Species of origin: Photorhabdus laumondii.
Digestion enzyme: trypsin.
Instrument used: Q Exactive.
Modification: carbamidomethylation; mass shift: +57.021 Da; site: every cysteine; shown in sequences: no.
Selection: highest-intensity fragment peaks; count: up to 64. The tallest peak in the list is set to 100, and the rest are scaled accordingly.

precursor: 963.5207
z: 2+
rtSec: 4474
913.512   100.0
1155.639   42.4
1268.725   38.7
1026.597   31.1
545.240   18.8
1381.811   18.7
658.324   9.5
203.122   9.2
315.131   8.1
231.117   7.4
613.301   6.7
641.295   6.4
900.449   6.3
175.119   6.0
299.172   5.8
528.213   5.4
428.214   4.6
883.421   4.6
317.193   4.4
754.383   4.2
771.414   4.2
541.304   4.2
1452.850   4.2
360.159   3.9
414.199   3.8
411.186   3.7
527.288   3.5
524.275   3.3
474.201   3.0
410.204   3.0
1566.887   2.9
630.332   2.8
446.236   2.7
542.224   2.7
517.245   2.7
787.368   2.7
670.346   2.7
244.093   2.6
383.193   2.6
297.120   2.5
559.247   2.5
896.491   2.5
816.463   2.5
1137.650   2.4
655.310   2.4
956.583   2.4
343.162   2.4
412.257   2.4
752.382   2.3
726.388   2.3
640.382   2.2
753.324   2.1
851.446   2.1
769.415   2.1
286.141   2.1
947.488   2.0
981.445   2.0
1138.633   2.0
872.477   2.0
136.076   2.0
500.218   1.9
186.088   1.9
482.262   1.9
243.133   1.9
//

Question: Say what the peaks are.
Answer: 175.119 -> y1; 317.193 -> y3; 446.236 -> y4; 816.463 -> y8; 913.512 -> y9; 1026.597 -> y10; 1155.639 -> y11; 1268.725 -> y12; 1381.811 -> y13; 1452.850 -> y14; 1566.887 -> y15; 231.117 -> b2; 360.159 -> b3; 474.201 -> b4; 545.240 -> b5; 658.324 -> b6; 771.414 -> b7; 900.449 -> b8; 896.491 -> y9-17; 528.213 -> b5-17; 641.295 -> b6-17; 754.383 -> b7-17; 883.421 -> b8-17; 203.122 -> a2; 517.245 -> a5; 630.332 -> a6; 186.088 -> internal NA; 243.133 -> internal LE; 244.093 -> internal EN; 297.120 -> internal ENA-18; 299.172 -> internal NAL; 315.131 -> internal ENA; 343.162 -> internal VEN; 412.257 -> internal NALL; 414.199 -> internal VENA; 428.214 -> internal ENAL

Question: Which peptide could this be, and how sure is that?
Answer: MVENALLEIPSGLIEAAR (prob. 0.99)

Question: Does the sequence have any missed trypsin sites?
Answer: The peptide contains none.

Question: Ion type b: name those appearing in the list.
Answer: b2, b3, b4, b5, b6, b7 and b8.

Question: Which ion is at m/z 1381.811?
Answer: mz=1381.811; ion=y13; description=the last 13 residues (LLEIPSGLIEAAR), charge 1+

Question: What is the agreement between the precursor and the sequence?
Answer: The calculated value is m/z 963.5219, and the resulting error is -1.2 ppm.